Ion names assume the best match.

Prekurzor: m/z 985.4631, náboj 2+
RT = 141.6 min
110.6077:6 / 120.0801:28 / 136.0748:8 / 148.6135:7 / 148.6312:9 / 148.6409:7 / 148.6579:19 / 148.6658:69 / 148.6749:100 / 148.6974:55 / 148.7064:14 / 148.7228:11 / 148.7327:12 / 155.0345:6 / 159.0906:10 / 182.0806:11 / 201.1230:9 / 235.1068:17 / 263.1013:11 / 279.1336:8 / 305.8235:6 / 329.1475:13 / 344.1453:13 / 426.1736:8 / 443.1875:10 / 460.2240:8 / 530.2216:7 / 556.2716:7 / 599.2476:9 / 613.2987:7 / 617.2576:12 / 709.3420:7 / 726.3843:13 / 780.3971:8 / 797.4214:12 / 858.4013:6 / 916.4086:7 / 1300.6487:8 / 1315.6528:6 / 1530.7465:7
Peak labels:
imm. F 120.08
imm. Y 136.07
imm. W 159.09
y1 182.08
y2 329.15
internal DLD 344.15
y3-H2O 426.17
b4 443.19
internal WDLD 530.22
b5 556.27
b6 613.30
b7-NH3 709.34
b7 726.38
b8-NH3 780.40
b8 797.42
Proposed sequence: ANQELGLALDSWDLDFY - 90%
Monoisotopic mass: 1968.9105 Da
Precursor mass error: +0.6 ppm
Share of listed intensity explained: 28%
Backbone bonds with an ion: 7 of 16
Protein: Phosphoribosylformylglycinamidine synthase (PFAS, O15067)
Taxon: Homo sapiens
Precursor neutral mass: 1968.912 Da
Cleavage: one end was not made by the enzyme
Order taken from the database: A1-E4, L9-D15

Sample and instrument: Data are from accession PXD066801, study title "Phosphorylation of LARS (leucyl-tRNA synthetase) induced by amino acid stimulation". Sample source (organism): Homo sapiens. Experimental condition: strain: HEK293T; material: cells; genotype: overexpression of FLAG-tagged LARS; extract: anti-FLAG affinity purification, in-gel digest of LARS band. Protease used: trypsin. Acquisition instrument: Orbitrap Eclipse.